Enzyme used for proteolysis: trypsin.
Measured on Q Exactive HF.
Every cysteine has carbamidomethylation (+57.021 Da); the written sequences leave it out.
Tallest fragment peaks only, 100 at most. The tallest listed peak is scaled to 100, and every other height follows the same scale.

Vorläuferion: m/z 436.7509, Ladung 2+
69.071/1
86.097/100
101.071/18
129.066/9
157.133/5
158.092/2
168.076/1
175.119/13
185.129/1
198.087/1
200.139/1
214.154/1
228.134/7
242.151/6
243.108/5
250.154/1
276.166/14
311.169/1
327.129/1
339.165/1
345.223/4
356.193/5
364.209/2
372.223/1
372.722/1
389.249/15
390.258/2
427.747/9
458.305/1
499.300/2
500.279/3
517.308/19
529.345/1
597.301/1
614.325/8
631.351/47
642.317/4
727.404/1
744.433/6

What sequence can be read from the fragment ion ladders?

Precursor: m/z 436.7509; charge: 2+; neutral mass: 871.487 Da.

y series from the C-terminal end, starting value H2O + H+ (19.018):
y1 175.119: +156.101 = R
y2 276.166: +101.047 = T
y3 389.249: +113.083 = L/I
y4 517.308: +128.059 = Q
y5 631.351: +114.043 = N
y6 744.433: +113.082 = L/I
Between the last y ion and the whole peptide (MH+): 128.06 = a gap that fits Q, or A + G (order open)

b series | from N-terminus | start H+ (1.007):
b(n) 129.066: +128.059 = a gap that fits Q, or A + G (order open)
b(n) 242.151: +113.085 = L/I
b(n) 356.193: +114.042 = N

These singly charged ions give only part of the sequence: <gap 128.059>LNQLTR. Read L as L or I.

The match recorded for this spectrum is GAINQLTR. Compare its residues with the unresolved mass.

GA accounts for the 128.059 gap (calc. 128.059).
The peptide's calculated mass is 871.488 Da.

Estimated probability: 95%
Explained peaks:
m/z 86.097: imm. L/I
m/z 101.071: a2
m/z 129.066: b2
m/z 157.133: int AI-CO
m/z 158.092: y1-NH3
m/z 175.119: y1
m/z 185.129: int AI
m/z 200.139: int IN-CO
m/z 214.154: a3
m/z 228.134: int IN
m/z 242.151: b3
m/z 243.108: int NQ
m/z 250.154: y4-H2O²⁺
m/z 276.166: y2
m/z 339.165: b4-NH3
m/z 356.193: b4
m/z 364.209: y6-NH3²⁺
m/z 372.223: y3-NH3
m/z 372.722: y6²⁺
m/z 389.249: y3
m/z 427.747: parent-H2O²⁺
m/z 499.300: y4-H2O
m/z 500.279: y4-NH3
m/z 517.308: y4
m/z 614.325: y5-NH3
m/z 631.351: y5
m/z 727.404: y6-NH3
m/z 744.433: y6